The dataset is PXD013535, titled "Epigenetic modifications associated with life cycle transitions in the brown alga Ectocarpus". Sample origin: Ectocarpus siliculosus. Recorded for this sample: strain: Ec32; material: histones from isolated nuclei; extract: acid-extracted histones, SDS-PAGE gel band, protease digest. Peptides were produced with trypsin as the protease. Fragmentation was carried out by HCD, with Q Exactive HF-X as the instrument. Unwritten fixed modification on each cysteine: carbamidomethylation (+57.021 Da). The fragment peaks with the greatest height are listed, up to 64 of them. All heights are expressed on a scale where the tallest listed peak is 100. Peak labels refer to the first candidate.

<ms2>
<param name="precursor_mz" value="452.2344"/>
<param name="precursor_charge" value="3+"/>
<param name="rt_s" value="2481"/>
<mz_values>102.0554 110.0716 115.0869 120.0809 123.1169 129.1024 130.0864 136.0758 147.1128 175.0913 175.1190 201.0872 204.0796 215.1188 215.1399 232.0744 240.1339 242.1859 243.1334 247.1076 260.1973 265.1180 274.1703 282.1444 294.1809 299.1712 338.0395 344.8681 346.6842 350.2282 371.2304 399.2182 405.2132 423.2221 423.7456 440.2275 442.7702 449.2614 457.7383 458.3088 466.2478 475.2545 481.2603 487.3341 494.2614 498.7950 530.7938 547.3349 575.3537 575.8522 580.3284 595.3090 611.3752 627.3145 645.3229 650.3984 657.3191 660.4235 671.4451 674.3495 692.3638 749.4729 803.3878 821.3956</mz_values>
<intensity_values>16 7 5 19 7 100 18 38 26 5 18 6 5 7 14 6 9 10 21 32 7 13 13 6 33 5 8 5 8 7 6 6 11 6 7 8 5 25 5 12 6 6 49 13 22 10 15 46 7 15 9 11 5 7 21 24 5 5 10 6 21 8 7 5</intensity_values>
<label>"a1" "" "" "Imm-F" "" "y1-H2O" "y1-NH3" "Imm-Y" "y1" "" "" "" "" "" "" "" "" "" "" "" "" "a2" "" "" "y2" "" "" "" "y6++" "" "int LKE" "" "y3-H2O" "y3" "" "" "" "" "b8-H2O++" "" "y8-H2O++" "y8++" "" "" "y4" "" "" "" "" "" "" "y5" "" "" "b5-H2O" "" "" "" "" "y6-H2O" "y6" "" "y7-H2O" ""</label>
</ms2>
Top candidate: EYLKEPTAEFK, probability 99%
Calculated monoisotopic mass: 1353.6816 Da | Precursor mass error: -0.2 ppm | Matched intensity: 44% | Bond coverage: 7 of 10 | Protein: Uncharacterized protein (Esi_0223_0035, D7FRY6) | Position in protein: 82-92 | Protein's organism: Ectocarpus siliculosus | Neutral mass: 1353.681 Da